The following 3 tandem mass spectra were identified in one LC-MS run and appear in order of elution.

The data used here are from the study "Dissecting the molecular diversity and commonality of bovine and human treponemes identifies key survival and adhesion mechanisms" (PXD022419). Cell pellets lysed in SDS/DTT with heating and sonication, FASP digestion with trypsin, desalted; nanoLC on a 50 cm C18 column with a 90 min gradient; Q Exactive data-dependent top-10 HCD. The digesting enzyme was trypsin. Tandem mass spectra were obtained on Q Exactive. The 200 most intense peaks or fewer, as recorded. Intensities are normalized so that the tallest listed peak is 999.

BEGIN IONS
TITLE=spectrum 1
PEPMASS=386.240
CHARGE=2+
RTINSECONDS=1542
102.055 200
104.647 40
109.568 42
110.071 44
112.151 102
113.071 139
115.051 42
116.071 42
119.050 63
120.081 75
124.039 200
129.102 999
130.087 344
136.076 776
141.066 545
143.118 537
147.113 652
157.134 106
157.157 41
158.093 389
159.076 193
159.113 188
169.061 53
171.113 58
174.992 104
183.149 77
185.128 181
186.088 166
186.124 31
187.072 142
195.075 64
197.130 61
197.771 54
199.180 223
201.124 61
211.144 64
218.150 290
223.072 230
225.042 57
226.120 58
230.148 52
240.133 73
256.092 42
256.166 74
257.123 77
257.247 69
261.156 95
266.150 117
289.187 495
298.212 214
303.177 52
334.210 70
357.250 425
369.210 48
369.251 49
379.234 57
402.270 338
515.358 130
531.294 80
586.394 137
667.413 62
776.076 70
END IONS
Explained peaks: [(129.102, "y1-18"), (130.087, "y1-17"), (147.113, "y1"), (158.093, "a2"), (169.061, "b2-17"), (186.088, "b2"), (201.124, "y2-17"), (218.150, "y2"), (256.166, "int. AAL"), (257.123, "b3"), (289.187, "y3"), (298.212, "int. ALL"), (369.251, "int. AALL"), (402.270, "y4"), (515.358, "y5"), (586.394, "y6")]
Peptide candidates:
1) NAALLAAK - 99%
Monoisotopic mass: 770.4650 Da; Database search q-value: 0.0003; Observed mass: 770.465 Da

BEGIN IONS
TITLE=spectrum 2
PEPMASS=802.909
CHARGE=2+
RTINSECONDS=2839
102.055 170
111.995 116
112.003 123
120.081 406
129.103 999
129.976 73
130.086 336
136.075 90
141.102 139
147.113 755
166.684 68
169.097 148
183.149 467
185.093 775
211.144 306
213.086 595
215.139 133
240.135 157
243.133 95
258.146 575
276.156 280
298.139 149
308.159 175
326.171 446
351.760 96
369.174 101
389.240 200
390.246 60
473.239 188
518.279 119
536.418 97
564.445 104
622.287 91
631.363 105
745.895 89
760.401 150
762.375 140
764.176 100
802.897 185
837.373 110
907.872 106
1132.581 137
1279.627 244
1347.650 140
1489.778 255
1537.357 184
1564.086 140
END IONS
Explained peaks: [(102.055, "Imm-E"), (120.081, "Imm-F"), (129.103, "y1-18"), (130.086, "y1-17"), (147.113, "y1"), (183.149, "int. PL-28"), (185.093, "a2"), (211.144, "int. PL"), (213.086, "b2"), (215.139, "int. EL-28"), (243.133, "int. EL"), (258.146, "y2-18"), (276.156, "y2"), (308.159, "b3-18"), (326.171, "b3"), (389.240, "y3"), (390.246, "y3 13C"), (473.239, "b4"), (518.279, "y4"), (631.363, "y5"), (760.401, "y6"), (1132.581, "y9"), (1279.627, "y10"), (1489.778, "y12")]
Peptide candidates:
1) DPLFDKEELEIEK - 99%
Monoisotopic mass: 1603.7981 Da; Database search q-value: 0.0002; Observed mass: 1603.803 Da

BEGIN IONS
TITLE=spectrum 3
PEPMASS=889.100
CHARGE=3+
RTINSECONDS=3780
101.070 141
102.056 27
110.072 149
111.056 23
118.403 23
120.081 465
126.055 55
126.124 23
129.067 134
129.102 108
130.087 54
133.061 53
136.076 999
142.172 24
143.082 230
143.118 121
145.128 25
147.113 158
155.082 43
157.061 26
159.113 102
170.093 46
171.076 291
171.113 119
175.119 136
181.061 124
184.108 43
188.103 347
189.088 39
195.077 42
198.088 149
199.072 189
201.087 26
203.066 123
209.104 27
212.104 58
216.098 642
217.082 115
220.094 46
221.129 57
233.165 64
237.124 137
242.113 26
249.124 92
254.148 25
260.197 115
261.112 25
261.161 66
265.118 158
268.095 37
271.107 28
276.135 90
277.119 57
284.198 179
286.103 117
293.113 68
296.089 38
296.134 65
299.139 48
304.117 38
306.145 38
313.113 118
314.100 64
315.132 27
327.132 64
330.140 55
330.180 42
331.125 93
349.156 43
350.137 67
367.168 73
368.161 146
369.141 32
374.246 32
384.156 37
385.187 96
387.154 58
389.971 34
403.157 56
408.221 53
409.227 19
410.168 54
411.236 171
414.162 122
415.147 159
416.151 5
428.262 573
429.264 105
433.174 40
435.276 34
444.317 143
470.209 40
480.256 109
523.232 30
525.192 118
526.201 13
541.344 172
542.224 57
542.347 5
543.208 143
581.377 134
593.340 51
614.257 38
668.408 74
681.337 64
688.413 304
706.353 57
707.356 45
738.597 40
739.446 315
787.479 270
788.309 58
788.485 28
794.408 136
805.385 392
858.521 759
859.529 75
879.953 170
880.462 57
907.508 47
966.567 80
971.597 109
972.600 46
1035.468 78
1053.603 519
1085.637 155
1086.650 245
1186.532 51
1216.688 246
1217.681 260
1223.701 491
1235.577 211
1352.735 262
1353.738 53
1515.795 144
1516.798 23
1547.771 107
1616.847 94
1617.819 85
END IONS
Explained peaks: [(102.056, "Imm-E"), (110.072, "Imm-H"), (120.081, "Imm-F"), (129.102, "y1-18"), (130.087, "y1-17"), (136.076, "Imm-Y"), (147.113, "y1"), (188.103, "a2"), (198.088, "b2-18"), (199.072, "b2-17"), (216.098, "b2"), (260.197, "y2"), (296.134, "int. ASH"), (306.145, "int. TFG"), (313.113, "b3-18"), (314.100, "b3-17"), (331.125, "b3"), (350.137, "int. YEG"), (368.161, "int. FGY"), (384.156, "int. GYY"), (444.317, "y4"), (581.377, "y5"), (668.408, "y6"), (739.446, "y7"), (966.567, "y9"), (1053.603, "y10"), (1223.701, "y12"), (1352.735, "y13"), (1353.738, "y13 13C"), (1515.795, "y14"), (1516.798, "y14 13C"), (1616.847, "y15")]
Peptide candidates:
1) NTDSTFGYYTYEGISNIASHAIIK - 98%
Monoisotopic mass: 2664.2708 Da; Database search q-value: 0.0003; Observed mass: 2664.278 Da
Probable second peptide in the scan: QTDSQMNIAVFLPGVR (2+, m/z 888.46): y1 175.119, y4 428.262, y5 541.344, y6 688.413, y7 787.479, y8 858.521, y9 971.597, y11 1216.688, b11 1235.577